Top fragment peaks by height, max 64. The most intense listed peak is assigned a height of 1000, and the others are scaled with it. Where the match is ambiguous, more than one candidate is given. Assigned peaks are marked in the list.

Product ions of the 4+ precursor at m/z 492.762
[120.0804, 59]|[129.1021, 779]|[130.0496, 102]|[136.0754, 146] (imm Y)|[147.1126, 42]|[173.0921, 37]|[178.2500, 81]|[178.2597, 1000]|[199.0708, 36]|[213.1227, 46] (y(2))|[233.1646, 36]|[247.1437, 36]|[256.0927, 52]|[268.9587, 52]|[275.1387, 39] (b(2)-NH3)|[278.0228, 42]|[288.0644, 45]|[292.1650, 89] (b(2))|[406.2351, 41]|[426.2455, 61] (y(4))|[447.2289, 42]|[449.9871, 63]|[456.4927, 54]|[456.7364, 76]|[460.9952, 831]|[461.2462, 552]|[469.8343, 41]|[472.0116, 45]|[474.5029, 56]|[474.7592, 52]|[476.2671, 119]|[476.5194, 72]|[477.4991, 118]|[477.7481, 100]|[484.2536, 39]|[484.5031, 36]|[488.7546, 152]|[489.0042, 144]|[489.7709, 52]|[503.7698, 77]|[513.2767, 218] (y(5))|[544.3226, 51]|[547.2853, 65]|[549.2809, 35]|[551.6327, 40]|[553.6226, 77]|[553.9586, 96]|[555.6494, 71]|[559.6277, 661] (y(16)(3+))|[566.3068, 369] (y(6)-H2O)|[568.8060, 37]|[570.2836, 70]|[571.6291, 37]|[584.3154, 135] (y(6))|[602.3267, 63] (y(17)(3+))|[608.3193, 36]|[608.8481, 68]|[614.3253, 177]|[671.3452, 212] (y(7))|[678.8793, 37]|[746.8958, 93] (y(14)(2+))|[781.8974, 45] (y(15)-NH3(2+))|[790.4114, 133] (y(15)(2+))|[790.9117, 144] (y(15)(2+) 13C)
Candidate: YKPSYSRSKSISASGRPP - high
Modified residues: none
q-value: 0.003
From protein: Bridge-like lipid transfer protein family member 1 (BLTP1, Q2LD37)
Protein positions: 3610-3627
Neutral mass: 1967.019 Da
Stretches of unproven order: Y5-I11, G15-R16

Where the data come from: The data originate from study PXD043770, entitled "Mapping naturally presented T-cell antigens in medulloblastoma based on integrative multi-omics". The sample derives from Homo sapiens. Sample details: material: brain tumor tissue; clinical group: medulloblastoma; extract: HLA class II immunoprecipitation (Tü39 and L243). The analysis was done without digesting the sample with a protease. Fragmentation by HCD; spectra measured on Orbitrap Fusion Lumos.